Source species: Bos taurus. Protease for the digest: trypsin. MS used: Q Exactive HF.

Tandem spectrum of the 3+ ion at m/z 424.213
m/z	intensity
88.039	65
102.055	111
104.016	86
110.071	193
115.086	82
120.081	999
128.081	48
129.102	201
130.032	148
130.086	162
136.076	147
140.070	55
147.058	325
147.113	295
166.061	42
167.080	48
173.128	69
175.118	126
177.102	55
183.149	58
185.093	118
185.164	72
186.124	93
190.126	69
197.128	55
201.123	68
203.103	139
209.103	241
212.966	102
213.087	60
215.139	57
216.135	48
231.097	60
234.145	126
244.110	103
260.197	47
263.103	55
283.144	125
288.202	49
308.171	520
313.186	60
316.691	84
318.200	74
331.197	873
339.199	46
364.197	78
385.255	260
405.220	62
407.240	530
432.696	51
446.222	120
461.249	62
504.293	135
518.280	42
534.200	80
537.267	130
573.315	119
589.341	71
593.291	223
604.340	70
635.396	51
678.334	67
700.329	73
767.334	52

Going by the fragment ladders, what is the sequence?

Neutral mass 1269.617 Da (precursor m/z 424.213, 3+).

From the C-terminus, the y series, with water plus one proton (19.018) as its origin:
y1 147.113: +128.095 = K
y2 234.145: +87.032 = S
y3 331.197: +97.052 = P
y4 446.222: +115.025 = D
y5 593.291: +147.069 = F
y6 767.334: +174.043 = C(+71.04)
Mass difference, last y ion to MH+: 503.29 = residues left unassigned

Series: b; read from: N-terminus; start: a proton (1.007):
b2 209.103: +208.096 = a mass that would fit A + H
b3 308.171: +99.068 = V
b4 407.240: +99.069 = V
b5 504.293: +97.053 = P
b6 678.334: +174.041 = C(+71.04)

Partial sequence: {208.096}VVPC(+71.04)FDPSK.

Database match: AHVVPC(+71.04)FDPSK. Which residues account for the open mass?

Gap 208.096 -> AH (208.096)
The peptide's calculated mass is 1269.618 Da.

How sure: 99%
Annotated peaks: Imm-D 88.039, Imm-H 110.071, Imm-F 120.081, y1-H2O 129.102, y1-NH3 130.086, y1 147.113, PS-H2O internal 167.080, PS internal 185.093, VP internal 197.128, b2 209.103, DP internal 213.087, y2-H2O 216.135, y2 234.145, FD internal 263.103, b3 308.171, y3-H2O 313.186, y3 331.197, b4 407.240, y7++ 432.696, y4 446.222, b5 504.293, PC(+71.04)FD internal 534.200, y5 593.291, b6 678.334, y6 767.334